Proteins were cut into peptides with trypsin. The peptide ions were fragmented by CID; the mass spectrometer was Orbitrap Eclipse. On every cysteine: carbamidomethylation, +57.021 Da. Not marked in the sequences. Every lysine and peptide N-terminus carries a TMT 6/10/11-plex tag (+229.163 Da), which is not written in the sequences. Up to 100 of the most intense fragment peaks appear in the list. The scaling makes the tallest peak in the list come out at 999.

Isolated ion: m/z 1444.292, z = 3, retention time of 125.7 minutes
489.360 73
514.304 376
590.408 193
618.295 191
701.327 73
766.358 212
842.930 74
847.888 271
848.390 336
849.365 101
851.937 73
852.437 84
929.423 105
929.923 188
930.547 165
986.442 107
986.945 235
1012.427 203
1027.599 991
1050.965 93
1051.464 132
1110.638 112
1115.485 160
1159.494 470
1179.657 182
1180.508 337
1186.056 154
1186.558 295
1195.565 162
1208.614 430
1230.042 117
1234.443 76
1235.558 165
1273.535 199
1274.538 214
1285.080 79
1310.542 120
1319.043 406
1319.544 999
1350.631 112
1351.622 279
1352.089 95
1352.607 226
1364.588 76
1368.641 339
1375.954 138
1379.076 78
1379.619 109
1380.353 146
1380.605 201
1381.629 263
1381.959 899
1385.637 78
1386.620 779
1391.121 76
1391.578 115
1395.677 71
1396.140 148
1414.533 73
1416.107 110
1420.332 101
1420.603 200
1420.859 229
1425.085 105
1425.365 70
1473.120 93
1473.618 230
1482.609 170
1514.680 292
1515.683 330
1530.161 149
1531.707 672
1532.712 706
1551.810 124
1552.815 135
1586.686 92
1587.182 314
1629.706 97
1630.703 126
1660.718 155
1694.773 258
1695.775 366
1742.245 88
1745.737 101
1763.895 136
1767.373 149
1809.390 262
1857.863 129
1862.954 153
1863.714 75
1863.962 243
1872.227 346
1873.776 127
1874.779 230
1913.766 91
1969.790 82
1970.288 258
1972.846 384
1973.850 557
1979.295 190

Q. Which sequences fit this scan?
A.
- NM[+15.9949]DQDYFNIQDDEVEEENYYYCT[+79.9663]PPNETIK | high

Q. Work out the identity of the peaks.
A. 1027.599 [y7+]; 1386.620 [b9+]; 1532.712 [y10+ M+1]; 1531.707 [y10+]; 1973.850 [b14+ M+1]; 1159.494 [b7+]; 1208.614 [y8+]; 1972.846 [b14+]; 514.304 [y7++]; 1695.775 [y11+ M+1]; 1368.641 [y9+]; 848.390 [y11++ M+1]; 1515.683 [b10+ M+1]; 1587.182 [y23++ M+1]; 1514.680 [b10+]; 1351.622 [y9-NH3+]; 847.888 [y11++]; 1694.773 [y11+]; 986.945 [y13++ M+1]; 1874.779 [b13+ M+1]; 1473.618 [y21++ M+1]; 1274.538 [b8+ M+1]; 766.358 [y10++]; 1012.427 [b6+]; 1273.535 [b8+]; 590.408 [y3+]; 929.923 [y12++ M+1]; 930.547 [y6+]; 1115.485 [y15++]; 1051.464 [y14++ M+1]; 1873.776 [b13+]; 1630.703 [b11+ M+1]; 1110.638 [y8-H3PO4+]; 1350.631 [y9-H2O+]; 986.442 [y13++]; 929.423 [y12++]; 849.365 [b5+]; 1629.706 [b11+]; 1473.120 [y21++]; 1050.965 [y14++]; 1586.686 [y23++]; 489.360 [y2+]

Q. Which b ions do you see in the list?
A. b5, b6, b7, b8, b9, b10, b11, b13 and b14.

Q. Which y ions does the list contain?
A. y2, y3, y6, y7, y8, y9, y10, y11, y12, y13, y14, y15, y21 and y23.

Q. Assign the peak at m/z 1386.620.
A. m/z 1386.620 is assigned as b9+, that is, the first 9 residues (NMDQDYFNI), charge 1+.